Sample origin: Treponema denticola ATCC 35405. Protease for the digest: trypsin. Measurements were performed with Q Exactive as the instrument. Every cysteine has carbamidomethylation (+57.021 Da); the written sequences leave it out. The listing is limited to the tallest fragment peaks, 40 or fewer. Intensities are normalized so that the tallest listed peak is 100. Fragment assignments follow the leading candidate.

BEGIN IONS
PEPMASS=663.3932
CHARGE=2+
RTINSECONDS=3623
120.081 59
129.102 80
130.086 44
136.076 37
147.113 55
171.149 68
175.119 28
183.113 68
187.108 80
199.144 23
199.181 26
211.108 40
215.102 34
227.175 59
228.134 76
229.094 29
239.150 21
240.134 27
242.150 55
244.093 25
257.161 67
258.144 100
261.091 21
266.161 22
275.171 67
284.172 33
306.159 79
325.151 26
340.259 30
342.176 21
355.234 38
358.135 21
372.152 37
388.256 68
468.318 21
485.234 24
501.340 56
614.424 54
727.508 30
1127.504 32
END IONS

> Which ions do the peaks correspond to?
258.144 y_2-NH3; 129.102 y_1-H2O; 228.134 b_2; 388.256 y_3; 275.171 y_2; 257.161 y_2-H2O; 501.340 y_4; 147.113 y_1; 614.424 y_5; 130.086 y_1-NH3; 211.108 b_2-NH3; 355.234 internal QIL; 372.152 internal NEQ; 340.259 internal ILL; 727.508 y_6; 325.151 b_3-NH3; 485.234 internal NEQI; 358.135 internal NNE; 468.318 internal QILL; 342.176 b_3

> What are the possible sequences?
1) LNNEQILLIQK [99%]